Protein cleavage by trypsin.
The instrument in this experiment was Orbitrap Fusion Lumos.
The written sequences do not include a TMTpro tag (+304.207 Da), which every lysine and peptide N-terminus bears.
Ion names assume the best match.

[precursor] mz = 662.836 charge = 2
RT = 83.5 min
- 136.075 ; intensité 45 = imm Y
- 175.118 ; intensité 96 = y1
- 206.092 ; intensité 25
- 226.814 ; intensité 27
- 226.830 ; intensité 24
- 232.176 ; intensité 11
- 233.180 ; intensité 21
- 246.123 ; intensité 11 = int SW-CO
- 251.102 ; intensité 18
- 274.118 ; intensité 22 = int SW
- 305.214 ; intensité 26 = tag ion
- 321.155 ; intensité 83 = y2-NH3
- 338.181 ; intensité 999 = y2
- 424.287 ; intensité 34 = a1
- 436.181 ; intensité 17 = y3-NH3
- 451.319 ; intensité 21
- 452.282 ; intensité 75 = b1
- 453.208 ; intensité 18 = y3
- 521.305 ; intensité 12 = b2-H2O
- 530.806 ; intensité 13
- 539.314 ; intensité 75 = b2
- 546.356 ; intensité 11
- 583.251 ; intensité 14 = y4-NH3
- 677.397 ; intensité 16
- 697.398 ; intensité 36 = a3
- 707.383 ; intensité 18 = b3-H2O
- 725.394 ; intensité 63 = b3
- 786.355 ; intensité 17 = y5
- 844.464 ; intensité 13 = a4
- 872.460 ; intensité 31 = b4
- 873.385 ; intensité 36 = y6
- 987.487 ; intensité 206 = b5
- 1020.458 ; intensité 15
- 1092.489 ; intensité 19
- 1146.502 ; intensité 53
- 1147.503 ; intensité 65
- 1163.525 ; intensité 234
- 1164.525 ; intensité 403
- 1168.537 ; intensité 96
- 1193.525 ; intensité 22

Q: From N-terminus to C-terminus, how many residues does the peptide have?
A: 7 residues.

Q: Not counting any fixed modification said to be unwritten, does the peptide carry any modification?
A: No modification to report.

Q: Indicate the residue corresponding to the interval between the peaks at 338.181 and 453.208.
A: Taking the difference yields 115.027, in agreement with aspartate (D), residue mass 115.027.

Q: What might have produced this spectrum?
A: {"FSWFDYR": "high, 99%"}

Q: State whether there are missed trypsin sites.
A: None.

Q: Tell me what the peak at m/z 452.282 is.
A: That's b1 at m/z 452.282, in other words the first residue (F), charge 1+.

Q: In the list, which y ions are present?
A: y1, y2, y3, y5 and y6.

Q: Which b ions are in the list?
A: b1, b2, b3, b4 and b5.